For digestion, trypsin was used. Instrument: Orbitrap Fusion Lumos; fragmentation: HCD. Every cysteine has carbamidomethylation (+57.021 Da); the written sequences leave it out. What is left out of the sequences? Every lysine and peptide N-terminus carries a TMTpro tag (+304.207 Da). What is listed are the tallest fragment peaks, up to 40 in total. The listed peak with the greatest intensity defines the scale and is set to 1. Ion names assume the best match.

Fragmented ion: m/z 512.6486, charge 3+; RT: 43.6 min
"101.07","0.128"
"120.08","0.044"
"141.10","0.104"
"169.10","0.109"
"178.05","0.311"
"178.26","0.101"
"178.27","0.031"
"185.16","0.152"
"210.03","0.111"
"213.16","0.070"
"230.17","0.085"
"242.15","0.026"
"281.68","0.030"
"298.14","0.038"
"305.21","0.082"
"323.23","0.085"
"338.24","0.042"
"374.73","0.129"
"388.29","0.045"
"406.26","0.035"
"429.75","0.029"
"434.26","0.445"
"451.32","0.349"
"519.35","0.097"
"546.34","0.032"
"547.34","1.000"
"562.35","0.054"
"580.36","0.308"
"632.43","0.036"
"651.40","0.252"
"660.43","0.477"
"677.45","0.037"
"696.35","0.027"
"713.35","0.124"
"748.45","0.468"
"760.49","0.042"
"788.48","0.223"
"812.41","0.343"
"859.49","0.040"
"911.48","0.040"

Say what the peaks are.
| m/z | ion |
|---|---|
| 451.32 | y1 +K |
| 580.36 | y2 +E |
| 651.40 | y3 +A |
| 748.45 | y4 +P |
| 374.73 | y4++ |
| 434.26 | b1 +E |
| 547.34 | b2 +I |
| 660.43 | b3 +I |
| 788.48 | b4 +Q |
| 562.35 | y2-H2O |
| 281.68 | y2-H2O++ |
| 859.49 | y5-NH3 |
| 429.75 | y5-H2O++ |
| 406.26 | a1 |
| 519.35 | a2 |
| 632.43 | a3 |
| 760.49 | a4 |
| 141.10 | int(PA-CO) |
| 169.10 | int(PA) |
| 242.15 | int(IQ) |
| 298.14 | int(PAE) |
| 101.07 | imm Q |
| 305.21 | cleaved tag |

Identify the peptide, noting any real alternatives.
EIIQPAEK
Chance of being right: 0.99
Also possible: none in contention

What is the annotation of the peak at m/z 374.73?
The peak at m/z 374.73 comes from y4++, that is, the last 4 residues (PAEK), charge 2+.

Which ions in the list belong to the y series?
y1, y2, y3 and y4.